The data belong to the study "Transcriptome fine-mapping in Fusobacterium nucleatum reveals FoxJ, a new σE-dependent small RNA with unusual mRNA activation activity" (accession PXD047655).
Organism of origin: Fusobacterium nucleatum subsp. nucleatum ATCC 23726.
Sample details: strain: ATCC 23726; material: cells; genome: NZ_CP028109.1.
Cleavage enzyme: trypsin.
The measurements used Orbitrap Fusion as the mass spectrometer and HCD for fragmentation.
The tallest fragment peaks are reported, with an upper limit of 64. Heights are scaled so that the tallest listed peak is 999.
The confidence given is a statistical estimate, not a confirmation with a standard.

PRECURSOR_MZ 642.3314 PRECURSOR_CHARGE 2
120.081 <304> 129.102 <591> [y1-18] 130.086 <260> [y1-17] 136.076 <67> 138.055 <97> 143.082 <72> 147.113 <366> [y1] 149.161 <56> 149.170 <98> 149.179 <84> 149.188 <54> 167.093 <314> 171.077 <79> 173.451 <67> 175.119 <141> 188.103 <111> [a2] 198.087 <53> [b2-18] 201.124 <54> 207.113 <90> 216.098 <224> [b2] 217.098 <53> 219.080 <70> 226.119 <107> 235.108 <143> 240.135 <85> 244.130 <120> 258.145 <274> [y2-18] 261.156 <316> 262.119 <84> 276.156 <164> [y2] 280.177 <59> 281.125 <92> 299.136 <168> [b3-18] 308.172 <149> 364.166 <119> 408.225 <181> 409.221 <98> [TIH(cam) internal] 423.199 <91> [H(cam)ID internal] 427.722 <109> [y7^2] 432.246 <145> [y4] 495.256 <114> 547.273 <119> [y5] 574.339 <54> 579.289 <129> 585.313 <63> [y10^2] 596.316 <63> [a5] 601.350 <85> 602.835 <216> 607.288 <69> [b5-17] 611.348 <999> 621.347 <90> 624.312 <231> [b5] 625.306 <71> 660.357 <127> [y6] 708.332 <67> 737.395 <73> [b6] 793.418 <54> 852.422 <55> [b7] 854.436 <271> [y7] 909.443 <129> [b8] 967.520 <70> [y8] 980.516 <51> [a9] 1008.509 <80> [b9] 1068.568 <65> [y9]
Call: NTTIH(cam)IDGVEK
Probability correct: 90%
Not ruled out: none in contention
Chemical formula: C54H90N16O20
Matched intensity: 45%
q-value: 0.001
Species: Fusobacterium nucleatum
Precursor neutral mass: 1282.648 Da
Residues whose order the peaks leave open: none